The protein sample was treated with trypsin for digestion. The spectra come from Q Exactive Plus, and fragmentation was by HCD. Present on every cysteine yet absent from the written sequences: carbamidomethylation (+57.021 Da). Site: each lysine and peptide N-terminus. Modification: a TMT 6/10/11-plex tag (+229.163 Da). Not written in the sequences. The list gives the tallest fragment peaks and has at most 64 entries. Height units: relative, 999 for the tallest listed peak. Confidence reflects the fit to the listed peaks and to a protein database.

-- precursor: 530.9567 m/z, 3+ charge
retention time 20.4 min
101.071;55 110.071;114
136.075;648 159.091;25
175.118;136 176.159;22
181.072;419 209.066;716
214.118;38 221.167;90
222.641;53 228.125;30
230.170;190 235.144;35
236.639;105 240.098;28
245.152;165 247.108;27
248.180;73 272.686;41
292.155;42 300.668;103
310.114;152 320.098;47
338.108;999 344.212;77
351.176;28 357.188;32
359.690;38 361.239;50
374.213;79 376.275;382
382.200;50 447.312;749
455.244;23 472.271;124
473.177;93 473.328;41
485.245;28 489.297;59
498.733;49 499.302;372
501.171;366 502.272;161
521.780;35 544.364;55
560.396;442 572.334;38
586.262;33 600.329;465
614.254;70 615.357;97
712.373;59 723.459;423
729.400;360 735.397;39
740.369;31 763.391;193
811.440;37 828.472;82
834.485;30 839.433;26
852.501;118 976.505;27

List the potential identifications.
NQQYVNLQQAR (very high, 99%)

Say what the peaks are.
y1 at 175.118, y3 at 374.213, y4 at 502.272, y5 at 615.357, y6 at 729.400, y7 at 828.472, b1 at 344.212, b2 at 472.271, b3 at 600.329, b4 at 763.391, b6 at 976.505, y3-NH3 at 357.188, y4-NH3 at 485.245, y6-NH3 at 712.373, y7-NH3 at 811.440, b2-NH3 at 455.244, a3 at 572.334, a4 at 735.397, Q immonium at 101.071, Y immonium at 136.075, tag ion at 230.170